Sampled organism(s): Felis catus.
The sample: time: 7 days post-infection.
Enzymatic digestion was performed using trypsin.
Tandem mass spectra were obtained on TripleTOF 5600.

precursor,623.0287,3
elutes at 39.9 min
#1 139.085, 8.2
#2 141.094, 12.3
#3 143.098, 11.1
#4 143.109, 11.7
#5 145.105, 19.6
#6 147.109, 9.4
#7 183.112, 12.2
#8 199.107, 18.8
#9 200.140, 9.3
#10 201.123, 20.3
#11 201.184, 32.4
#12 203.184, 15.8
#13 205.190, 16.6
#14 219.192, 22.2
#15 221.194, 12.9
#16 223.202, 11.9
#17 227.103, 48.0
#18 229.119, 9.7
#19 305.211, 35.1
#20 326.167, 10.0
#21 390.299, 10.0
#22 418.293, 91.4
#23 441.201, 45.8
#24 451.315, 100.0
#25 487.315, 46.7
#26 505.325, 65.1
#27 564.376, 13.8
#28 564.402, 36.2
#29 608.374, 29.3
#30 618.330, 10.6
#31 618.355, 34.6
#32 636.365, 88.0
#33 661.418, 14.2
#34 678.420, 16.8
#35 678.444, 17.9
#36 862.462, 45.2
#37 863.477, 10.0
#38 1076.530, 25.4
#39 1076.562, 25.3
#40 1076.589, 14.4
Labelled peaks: y1 +K(itraq8) = 451.32; y2 +L = 564.40; y3 +N = 678.44; b1 +(itraq8)-I = 418.29; b2 +S = 505.33; b3 +M = 636.37; b5 +PE = 862.46; b7 +VD = 1076.56; y3-NH3 = 661.42; b2-H2O = 487.32; b3-H2O = 618.36; a1 = 390.30; a3 = 608.37; PE-CO internal = 199.11; EV-CO internal = 201.12; PE internal = 227.10; EV internal = 229.12; PEV internal = 326.17; whole tag = 305.21
Rank 1: (itraq8)-ISMPEVDLNLK(itraq8) (confidence 0.98)
PTMs: an iTRAQ 8-plex tag on the N-terminus and an iTRAQ 8-plex tag on K11; Molecular formula: C69[13C]14H143N19[15N]2O24S; Precursor mass error: -5.5 ppm; Explained intensity: 69%; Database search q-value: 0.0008; Residues the ladder does not order: P4-E5, V6-D7